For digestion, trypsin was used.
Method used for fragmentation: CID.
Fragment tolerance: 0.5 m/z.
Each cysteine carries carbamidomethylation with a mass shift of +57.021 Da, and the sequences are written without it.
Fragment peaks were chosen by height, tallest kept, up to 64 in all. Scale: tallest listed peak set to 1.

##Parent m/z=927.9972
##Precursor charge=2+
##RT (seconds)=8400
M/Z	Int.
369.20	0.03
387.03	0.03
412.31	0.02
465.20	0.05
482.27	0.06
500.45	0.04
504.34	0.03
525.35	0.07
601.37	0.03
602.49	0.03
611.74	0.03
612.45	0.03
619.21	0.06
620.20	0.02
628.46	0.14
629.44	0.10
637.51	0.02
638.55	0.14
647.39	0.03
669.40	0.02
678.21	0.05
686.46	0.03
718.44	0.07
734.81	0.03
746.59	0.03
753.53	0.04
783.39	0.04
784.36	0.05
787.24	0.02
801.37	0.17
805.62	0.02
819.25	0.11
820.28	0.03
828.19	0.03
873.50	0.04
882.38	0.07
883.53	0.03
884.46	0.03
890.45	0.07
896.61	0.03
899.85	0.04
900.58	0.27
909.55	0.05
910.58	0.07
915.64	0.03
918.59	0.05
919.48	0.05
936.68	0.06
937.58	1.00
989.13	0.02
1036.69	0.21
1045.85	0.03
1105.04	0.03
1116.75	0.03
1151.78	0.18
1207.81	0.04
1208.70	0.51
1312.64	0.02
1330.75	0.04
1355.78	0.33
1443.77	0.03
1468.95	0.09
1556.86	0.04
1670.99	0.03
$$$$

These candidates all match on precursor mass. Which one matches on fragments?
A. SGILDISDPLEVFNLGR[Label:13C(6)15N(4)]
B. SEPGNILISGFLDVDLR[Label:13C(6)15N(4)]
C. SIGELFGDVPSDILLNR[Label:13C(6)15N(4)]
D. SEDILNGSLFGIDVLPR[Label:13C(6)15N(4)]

Answer: C (SIGELFGDVPSDILLNR[Label:13C(6)15N(4)]).

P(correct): 0.99
Peaks accounted for: 369.20 b4-H2O, 412.31 y3, 482.27 b5-H2O, 500.45 b5, 525.35 y4, 638.55 y5, 647.39 b6, 686.46 b7-H2O, 753.53 y6, 801.37 b8-H2O, 819.25 b8 or y15-H2O^2, 828.19 y15^2, 900.58 b9-H2O, 918.59 b9, 937.58 y8, 1036.69 y9, 1151.78 y10, 1208.70 y11, 1312.64 b13-H2O, 1330.75 b13, 1355.78 y12, 1443.77 b14, 1468.95 y13, 1556.86 b15, 1670.99 b16